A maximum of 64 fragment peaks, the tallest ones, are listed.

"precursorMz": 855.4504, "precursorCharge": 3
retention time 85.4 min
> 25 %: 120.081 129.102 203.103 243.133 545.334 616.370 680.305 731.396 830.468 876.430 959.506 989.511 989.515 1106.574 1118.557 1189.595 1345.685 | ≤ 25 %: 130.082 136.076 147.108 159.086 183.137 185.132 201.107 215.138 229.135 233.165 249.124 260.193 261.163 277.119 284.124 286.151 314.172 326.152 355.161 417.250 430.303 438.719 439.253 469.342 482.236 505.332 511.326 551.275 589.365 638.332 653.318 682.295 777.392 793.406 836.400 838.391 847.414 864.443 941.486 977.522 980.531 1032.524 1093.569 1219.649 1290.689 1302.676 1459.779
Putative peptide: GVPPMPAGEPVLEAIFEVDAN[Deamidated]GILK
Confidence: high, 99%
Close rivals: -
Modifications: deamidation on N21 | Molecular formula: C117H186N26O36S | Error: +1.9 ppm | Bonds covered: 13 of 24 | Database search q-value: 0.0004 | Neutral mass: 2563.329 Da | Order not fixed by the main ion series: G1-M5, P6-E9, P10-V11, L12-E13, G22-I23, L24-K25
Peak identities: 1106.574 y10, 959.506 y9, 120.081 F immonium, 830.468 y8, 731.396 y7, 616.370 y6, 545.334 y5, 1345.685 b14, 129.102 a2, 430.303 y4, 260.193 y2, 1219.649 y11, 326.152 int. PPM, 836.400 b9, 1032.524 b11, 439.253 int. EPVL, 1290.689 y12, 355.161 int. PAGE, 941.486 y9-H2O, 314.172 int. LEA, 482.236 b5, 284.124 int. GEP

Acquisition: Digestion: trypsin.